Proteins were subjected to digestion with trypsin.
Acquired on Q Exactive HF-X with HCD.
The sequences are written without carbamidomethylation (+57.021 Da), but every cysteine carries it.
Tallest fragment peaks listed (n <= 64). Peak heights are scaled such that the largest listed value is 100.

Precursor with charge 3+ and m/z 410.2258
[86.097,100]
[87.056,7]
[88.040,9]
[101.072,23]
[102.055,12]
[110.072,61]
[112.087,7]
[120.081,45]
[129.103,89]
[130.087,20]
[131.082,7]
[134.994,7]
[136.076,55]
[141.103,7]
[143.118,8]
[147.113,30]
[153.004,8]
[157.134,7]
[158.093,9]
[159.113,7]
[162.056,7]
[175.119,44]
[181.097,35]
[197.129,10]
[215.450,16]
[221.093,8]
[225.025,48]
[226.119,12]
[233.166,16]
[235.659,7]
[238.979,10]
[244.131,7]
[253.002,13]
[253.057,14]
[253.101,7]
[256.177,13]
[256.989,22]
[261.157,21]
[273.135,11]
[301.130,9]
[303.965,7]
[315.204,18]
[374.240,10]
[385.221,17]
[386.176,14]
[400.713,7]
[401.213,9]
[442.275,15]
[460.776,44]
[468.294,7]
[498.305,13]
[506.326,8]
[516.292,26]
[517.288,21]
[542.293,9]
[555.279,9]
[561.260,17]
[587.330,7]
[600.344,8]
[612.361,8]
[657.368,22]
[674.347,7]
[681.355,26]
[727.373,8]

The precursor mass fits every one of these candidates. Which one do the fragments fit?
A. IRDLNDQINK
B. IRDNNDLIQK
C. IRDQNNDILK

The answer is A.

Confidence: confident, 99%
Explained peaks: 86.097 = imm(L/I), 129.103 = y1-H2O, 147.113 = y1, 101.072 = imm(Q), 261.157 = y2, 130.087 = y1-NH3, 385.221 = b3, 498.305 = b4, 374.240 = y3, 88.040 = imm(D), 727.373 = b6, 87.056 = imm(N), 112.087 = imm(R-NH3), 131.082 = y2(2+), 244.131 = y2-NH3